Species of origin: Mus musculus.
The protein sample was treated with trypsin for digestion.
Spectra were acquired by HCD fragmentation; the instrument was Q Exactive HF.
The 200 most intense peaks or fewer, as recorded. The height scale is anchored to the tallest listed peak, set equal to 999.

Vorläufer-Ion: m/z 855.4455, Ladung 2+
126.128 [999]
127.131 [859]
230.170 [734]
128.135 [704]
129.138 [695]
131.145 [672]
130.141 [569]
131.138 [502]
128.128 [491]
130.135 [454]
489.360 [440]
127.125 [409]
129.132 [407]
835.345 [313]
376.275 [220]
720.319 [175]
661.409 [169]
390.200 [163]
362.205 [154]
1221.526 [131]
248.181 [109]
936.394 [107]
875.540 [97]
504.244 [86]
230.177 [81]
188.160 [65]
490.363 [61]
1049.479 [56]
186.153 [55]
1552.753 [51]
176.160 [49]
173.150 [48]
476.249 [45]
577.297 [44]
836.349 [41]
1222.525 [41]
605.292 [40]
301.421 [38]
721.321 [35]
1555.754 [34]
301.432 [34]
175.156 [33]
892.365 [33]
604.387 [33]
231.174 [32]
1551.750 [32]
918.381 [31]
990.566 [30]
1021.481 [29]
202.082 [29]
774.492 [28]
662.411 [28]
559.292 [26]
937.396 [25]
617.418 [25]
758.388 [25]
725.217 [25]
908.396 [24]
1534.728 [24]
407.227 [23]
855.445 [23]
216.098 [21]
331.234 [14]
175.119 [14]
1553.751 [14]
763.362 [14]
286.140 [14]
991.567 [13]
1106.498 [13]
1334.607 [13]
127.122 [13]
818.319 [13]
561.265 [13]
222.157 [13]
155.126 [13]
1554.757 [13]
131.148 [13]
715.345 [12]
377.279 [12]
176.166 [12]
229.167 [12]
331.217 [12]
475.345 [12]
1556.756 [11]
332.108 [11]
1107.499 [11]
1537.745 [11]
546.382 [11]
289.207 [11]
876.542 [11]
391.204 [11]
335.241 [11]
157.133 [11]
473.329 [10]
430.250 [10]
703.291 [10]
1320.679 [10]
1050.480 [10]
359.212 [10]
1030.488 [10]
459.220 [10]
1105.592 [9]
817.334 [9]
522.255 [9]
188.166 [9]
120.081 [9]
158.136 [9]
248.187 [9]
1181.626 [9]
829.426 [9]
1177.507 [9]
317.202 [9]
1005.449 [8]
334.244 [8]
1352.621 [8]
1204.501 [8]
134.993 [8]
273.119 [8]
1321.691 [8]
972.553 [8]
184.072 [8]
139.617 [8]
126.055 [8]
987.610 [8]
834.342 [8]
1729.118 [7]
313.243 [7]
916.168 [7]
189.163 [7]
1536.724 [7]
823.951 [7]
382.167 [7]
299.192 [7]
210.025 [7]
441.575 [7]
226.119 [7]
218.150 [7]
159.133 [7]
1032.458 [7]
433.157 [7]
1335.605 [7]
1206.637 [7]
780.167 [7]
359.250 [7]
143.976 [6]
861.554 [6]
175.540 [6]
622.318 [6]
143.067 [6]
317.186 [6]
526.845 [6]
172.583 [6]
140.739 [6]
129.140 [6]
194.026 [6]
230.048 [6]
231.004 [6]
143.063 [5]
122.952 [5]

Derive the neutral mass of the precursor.
1708.876 Da; that is (m/z − 1.00728) times 2.

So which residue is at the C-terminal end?
Residue: lysine (K).

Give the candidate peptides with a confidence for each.
#1 [TMT6plex]-C[Carbamidomethyl]NTDDTIGDLK[TMT6plex] | near certain

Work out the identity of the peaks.
reporter 126.128 | reporter 127.131 | intact tag 230.170 | reporter 128.135 | reporter 129.138 | reporter 131.145 | reporter 130.141 | reporter 131.138 | reporter 128.128 | reporter 130.135 | y2 489.360 | reporter 127.125 | reporter 129.132 | b5 835.345 | y1 376.275 | b4 720.319 | y4 661.409 | b1 390.200 | a1 362.205 | b9 1221.526 | b6 936.394 | y6 875.540 | b2 504.244 | y2 isotope 490.363 | b7 1049.479 | a2 476.249 | a3 577.297 | b5 isotope 836.349 | b9 isotope 1222.525 | b3 605.292 | b4 isotope 721.321 | y3 604.387 | intact tag isotope 231.174 | b6-H2O 918.381 | y7 990.566 | a7 1021.481 | y5 774.492 | y4 isotope 662.411 | b6 isotope 937.396 | a6 908.396 | precursor++ 855.445 | int NT 216.098 | int IGD 286.140 | y7 isotope 991.567 | b8 1106.498 | b10 1334.607 | reporter 127.122 | b5-NH3 818.319 | reporter 131.148 | y1 isotope 377.279 | int TDD 332.108 | b8 isotope 1107.499 | y6 isotope 876.542 | b1 isotope 391.204 | b4-NH3 703.291 | y10 1320.679 | b7 isotope 1050.480 | y8 1105.592 | b5-H2O 817.334 | b9-NH3 1204.501 | y10 isotope 1321.691 | y7-H2O 972.553 | b7-NH3 1032.458 | int TDDT 433.157 | b10 isotope 1335.605 | y9 1206.637 | y1-NH3 359.250 | reporter 129.140

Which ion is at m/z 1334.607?
Ion b10 is the peak at m/z 1334.607: the first 10 residues (CNTDDTIGDL), charge 1+.

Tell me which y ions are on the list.
y1, y2, y3, y4, y5, y6, y7, y8, y9 and y10.